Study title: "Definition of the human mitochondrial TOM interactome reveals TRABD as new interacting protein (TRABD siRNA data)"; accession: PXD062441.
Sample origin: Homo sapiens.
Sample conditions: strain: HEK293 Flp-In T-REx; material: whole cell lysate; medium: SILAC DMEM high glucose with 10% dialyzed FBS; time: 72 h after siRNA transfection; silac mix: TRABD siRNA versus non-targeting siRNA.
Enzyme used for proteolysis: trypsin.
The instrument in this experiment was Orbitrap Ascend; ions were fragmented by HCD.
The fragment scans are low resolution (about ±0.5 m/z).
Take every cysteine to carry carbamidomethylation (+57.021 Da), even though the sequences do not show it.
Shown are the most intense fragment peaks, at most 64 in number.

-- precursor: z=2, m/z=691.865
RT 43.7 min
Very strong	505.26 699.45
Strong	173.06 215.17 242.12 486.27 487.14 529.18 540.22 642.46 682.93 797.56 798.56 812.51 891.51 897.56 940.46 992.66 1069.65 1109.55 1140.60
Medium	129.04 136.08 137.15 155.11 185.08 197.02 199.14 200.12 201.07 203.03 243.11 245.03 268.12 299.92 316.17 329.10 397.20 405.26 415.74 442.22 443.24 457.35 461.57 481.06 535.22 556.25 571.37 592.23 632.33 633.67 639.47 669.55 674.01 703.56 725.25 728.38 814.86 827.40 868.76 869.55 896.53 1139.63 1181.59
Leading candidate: ELAEQLGLSTGEK(+8.01) 0.99
Modified residues: a heavy SILAC label on K13 | Elemental formula: C52[13C]6H99N13[15N]2O23 | Calculated mass: 1381.7180 Da | Explained intensity: 32% | Backbone bonds with an ion: 9 of 12 | Protein's organism: Homo sapiens | Precursor neutral mass: 1381.715 Da | Residues the ladder does not order: E1-L2, T10-E12
Fragment assignments: {"699.45": "y7", "529.18": "y5", "812.51": "y8", "215.17": "a2", "1140.60": "y11", "682.93": "precursor-H2O 2+", "940.46": "y9", "1069.65": "y10", "642.46": "y6", "137.15": "y1-H2O", "442.22": "y4", "535.22": "y10 2+", "571.37": "b5", "155.11": "y1"}